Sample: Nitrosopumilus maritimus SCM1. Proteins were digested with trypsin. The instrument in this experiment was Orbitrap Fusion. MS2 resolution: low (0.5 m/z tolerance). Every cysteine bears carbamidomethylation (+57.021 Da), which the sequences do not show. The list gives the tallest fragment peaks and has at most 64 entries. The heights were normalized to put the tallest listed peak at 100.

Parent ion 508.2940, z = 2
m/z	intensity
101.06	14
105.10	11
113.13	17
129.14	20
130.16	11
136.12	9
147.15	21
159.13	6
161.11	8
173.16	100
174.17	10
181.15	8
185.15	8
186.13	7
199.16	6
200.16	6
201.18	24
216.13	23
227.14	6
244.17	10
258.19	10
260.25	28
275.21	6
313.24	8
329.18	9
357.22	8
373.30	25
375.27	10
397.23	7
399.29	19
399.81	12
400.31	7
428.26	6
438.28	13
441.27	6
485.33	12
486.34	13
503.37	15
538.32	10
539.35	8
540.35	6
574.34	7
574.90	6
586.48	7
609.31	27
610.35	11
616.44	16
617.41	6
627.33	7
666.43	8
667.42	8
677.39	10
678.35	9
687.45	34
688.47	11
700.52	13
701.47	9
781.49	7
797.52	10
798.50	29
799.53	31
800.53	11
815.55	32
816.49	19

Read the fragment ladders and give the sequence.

The uncharged mass of the precursor at m/z 508.2940 (2+) is 1014.573 Da.

y series, reading in from the C-terminus, initial value water plus a proton (19.018):
y1 147.15: +128.13 = K/Q
y2 260.25: +113.10 = L/I
y3 375.27: +115.02 = D
y4 503.37: +128.10 = K/Q
y5 616.44: +113.07 = L/I
y6 687.45: +71.01 = A
y7 815.55: +128.10 = K/Q
Last y ion to MH+: 200.03 = tentatively A + E, or L/I + S, or T + V, order unknown

Starting from a proton (1.007), the b series reads from the N-terminus:
b2 201.18: +200.17 = tentatively A + E, or L/I + S, or T + V, order unknown
b3 329.18: +128.00 = K/Q
b4 400.31: +71.13 = A

Together the steps give {200.17}(K/Q)AL(K/Q)DL(K/Q), with each open stretch written as its mass. L = Leu or Ile.

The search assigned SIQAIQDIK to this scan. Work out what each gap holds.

200.17: SI, 200.116 by calculation
Whole peptide: calculated 1014.571 Da, measured 1014.573.

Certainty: secure
Explained peaks:
y1	147.15
y2	260.25
y3	375.27
y4	503.37
y5	616.44
y6	687.45
y7	815.55
b2	201.18
b3	329.18
b4	400.31
y1-H2O	129.14
y3-H2O	357.22
y4-NH3	486.34
y7-H2O	797.52
y7-NH3	798.50
a2	173.16
y4-H2O or a5	485.33
y5+i	617.41
y6+i	688.47
y7+i	816.49